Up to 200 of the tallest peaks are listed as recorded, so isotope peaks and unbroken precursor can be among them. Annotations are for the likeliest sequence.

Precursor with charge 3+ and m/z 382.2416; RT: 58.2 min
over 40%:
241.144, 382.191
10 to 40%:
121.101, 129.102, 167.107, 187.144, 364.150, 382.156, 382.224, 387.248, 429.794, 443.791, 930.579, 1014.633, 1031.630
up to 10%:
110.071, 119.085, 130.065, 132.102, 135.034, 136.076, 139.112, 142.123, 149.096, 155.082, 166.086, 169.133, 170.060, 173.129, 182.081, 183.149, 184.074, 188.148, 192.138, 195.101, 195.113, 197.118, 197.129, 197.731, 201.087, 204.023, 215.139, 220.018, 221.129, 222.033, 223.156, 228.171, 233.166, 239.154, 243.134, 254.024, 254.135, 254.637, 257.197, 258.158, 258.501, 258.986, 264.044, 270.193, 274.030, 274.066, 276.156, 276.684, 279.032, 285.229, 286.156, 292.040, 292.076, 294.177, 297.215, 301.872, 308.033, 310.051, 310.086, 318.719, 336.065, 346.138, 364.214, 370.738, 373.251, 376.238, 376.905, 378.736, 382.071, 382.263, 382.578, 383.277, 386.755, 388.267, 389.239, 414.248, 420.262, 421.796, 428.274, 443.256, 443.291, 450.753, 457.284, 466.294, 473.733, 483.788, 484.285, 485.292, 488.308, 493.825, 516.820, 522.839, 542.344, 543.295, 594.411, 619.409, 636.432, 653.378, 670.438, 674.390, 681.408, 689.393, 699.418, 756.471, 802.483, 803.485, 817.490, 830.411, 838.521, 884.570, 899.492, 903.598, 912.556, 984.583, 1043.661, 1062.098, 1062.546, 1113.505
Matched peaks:
ion	m/z
y1+ +L	132.102
y3+ +KE	389.239
y4+ +V	488.308
y5+ +W	674.390
y6+ +K	802.483
y7+ +K	930.579
y8+ +L	1043.661
b2+ +TL	215.139
b6+	756.471
b7+ +K	884.570
y2-H2O+	243.134
y7-NH3++	457.284
b2-H2O+	197.129
a2+	187.144
prec-H2O+++	376.238
a2+ M+1	188.148
y6+ M+1	803.485
Ranking:
- TLKKWVKEL (confidence 0.99)
PTMs: none; Chemical formula: C55H93N13O13; Theoretical neutral mass: 1143.7016 Da; Bonds covered: 8 of 8; From protein: Ras-related protein Rab-31 (RAB31, Q13636); Residues the ladder does not order: none

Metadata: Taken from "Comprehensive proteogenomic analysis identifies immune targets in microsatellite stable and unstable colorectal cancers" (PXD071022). Sample species: Homo sapiens. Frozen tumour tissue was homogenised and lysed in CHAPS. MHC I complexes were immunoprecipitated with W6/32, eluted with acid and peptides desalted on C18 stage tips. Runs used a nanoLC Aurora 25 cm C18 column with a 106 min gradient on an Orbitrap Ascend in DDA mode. Recorded for this sample: material: primary tumor tissue (colon); clinical group: colorectal adenocarcinoma; extract: HLA class I peptides (W6/32 immunoprecipitation). Measurement was carried out with no protease digestion. The instrument in this experiment was Orbitrap Ascend.